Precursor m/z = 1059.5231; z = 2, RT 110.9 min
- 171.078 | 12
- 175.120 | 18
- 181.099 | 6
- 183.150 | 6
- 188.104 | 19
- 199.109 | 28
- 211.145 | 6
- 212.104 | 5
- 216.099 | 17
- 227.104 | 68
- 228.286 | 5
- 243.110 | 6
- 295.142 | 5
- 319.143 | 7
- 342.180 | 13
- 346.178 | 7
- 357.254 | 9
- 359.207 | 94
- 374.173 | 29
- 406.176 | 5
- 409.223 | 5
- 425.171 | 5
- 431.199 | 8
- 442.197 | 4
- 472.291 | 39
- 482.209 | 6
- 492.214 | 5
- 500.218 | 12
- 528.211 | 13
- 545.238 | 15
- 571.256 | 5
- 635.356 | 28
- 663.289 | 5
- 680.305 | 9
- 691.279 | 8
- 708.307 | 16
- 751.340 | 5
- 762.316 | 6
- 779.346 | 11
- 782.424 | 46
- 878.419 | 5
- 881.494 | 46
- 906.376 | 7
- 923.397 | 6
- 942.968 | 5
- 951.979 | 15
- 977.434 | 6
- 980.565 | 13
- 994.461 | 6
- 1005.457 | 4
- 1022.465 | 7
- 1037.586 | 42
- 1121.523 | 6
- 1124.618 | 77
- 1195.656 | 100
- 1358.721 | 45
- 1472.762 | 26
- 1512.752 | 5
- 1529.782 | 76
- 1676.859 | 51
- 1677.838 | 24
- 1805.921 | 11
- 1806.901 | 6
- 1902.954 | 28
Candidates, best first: {"NTPEFGNYASGVVFYLPSR": 0.99}
Modified residues: none
Molecular formula: C98H140N24O29
Theoretical neutral mass: 2117.0218 Da
Explained intensity: 84%
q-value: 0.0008
Peptide ends: one end was not made by the enzyme
Fragment annotation: 175.120 y1, 359.207 y3, 472.291 y4, 635.356 y5, 782.424 y6, 881.494 y7, 980.565 y8, 1037.586 y9, 1124.618 y10, 1195.656 y11, 1358.721 y12, 1472.762 y13, 1529.782 y14, 1676.859 y15, 1902.954 y17, 951.979 y17^2, 216.099 b2, 442.197 b4, 923.397 b8, 342.180 y3-NH3, 1512.752 y14-NH3, 942.968 y17-H2O^2, 295.142 b3-H2O, 425.171 b4-NH3, 571.256 b5-H2O, 906.376 b8-NH3, 188.104 a2, 181.099 int(TP-H2O), 183.150 int(LP-CO), 199.109 int(TP), 211.145 int(LP), 227.104 int(PE), 319.143 int(FGN), 374.173 int(PEF), 406.176 int(GNYA), 431.199 int(PEFG), 482.209 int(FGNY), 545.238 int(PEFGN), 708.307 int(PEFGNY)

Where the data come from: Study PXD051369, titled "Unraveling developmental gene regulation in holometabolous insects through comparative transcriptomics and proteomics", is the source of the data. Sample organism: Bombyx mori. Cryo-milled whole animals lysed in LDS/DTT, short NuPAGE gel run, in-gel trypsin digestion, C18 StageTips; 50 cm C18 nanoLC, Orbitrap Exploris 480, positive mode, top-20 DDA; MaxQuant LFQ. Proteins were subjected to digestion with trypsin. The instrument was Orbitrap Exploris 480, and the fragmentation method was HCD.